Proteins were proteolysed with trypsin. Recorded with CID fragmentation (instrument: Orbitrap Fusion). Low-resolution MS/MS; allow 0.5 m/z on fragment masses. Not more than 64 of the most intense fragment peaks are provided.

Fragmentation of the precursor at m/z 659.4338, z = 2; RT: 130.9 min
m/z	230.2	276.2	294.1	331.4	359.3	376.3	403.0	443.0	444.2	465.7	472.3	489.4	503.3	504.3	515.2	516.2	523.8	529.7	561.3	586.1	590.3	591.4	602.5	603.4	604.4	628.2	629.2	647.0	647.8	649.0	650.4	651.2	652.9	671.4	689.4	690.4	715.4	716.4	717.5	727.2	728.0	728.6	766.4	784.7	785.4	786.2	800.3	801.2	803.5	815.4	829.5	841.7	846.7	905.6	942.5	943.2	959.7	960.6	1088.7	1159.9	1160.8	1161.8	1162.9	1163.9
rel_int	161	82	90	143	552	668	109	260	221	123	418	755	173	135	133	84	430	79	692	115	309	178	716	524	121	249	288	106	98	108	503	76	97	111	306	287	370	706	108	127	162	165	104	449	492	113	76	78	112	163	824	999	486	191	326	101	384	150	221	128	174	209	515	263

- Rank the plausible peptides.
  [+229.1629]-ELMLLIK[+229.1629]
Match confidence: 99%

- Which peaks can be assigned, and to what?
  331.4 is a_1+, 359.3 is b_1+, 376.3 is y_1+, 472.3 is b_2+, 489.4 is y_2+, 602.5 is y_3+, 650.4 is precursor-H2O++, 715.4 is y_4+, 716.4 is b_4+, 717.5 is b_4+ isotope, 829.5 is b_5+, 846.7 is y_5+, 942.5 is b_6+, 959.7 is y_6+, 960.6 is y_6+ isotope

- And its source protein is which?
  Cullin-associated NEDD8-dissociated protein 1 (PAPYR_1660, A0ABQ8UUC3), residues 1096 to 1102.

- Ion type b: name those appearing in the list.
  b1, b2, b4, b5 and b6.

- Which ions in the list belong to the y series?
  y1, y2, y3, y4, y5 and y6.